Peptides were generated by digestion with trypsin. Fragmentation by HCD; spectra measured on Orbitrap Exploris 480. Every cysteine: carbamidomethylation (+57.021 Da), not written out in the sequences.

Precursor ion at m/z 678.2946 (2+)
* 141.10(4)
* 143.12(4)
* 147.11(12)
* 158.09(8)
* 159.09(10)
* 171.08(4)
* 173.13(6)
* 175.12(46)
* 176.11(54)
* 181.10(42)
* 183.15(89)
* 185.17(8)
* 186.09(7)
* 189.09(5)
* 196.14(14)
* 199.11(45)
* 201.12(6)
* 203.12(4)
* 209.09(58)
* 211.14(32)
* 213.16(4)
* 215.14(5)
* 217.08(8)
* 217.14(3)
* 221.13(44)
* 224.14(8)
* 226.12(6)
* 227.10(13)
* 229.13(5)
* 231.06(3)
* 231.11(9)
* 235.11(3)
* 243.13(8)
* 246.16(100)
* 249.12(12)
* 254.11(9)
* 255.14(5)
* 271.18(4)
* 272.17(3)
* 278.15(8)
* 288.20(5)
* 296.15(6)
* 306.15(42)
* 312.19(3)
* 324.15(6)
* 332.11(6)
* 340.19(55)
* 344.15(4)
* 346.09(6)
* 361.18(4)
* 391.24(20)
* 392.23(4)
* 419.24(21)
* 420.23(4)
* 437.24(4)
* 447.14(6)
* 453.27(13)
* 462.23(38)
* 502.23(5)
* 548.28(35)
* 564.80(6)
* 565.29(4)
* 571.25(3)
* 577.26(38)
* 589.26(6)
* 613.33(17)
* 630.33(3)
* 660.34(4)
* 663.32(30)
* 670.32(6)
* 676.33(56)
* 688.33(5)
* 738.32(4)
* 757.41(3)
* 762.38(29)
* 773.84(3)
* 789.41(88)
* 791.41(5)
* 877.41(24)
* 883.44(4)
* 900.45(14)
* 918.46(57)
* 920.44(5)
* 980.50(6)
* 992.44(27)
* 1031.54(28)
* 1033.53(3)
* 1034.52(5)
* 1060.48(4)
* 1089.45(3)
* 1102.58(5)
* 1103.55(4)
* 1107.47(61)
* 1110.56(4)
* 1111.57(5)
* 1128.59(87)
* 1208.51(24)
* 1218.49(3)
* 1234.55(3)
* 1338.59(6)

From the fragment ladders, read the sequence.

The neutral mass is 1354.575 Da for the 2+ precursor at m/z 678.2946.

y series, reading in from the C-terminus, initial value water plus a proton (19.018):
y1 175.12: +156.10 = R
y2 288.20: +113.08 = L/I
y4 548.28: +260.08 = tentatively E + M, order unknown
y5 663.32: +115.04 = D
y6 762.38: +99.06 = V
y7 877.41: +115.03 = D
y8 992.44: +115.03 = D
y9 1107.47: +115.03 = D
y10 1208.51: +101.04 = T
Gap from the last y ion to MH+: 147.07 = F

Together the steps give FTDDDVD[260.08]LR, with each open stretch written as its mass. Leu and Ile weigh the same, so both are written L.

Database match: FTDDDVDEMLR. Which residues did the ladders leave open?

EM accounts for the 260.08 gap (calc. 260.083).
Total: 1354.571 Da calculated, 1354.575 Da from the precursor.

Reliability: 0.99
Assigned peaks: 158.09 y1-NH3, 175.12 y1, 221.13 a2, 231.11 b2-H2O, 249.12 b2, 271.18 y2-NH3, 288.20 y2, 332.11 int(TDD), 346.09 int(DDD), 447.14 int(TDDD), 548.28 y4, 663.32 y5, 762.38 y6, 877.41 y7, 992.44 y8, 1089.45 y9-H2O, 1107.47 y9, 1208.51 y10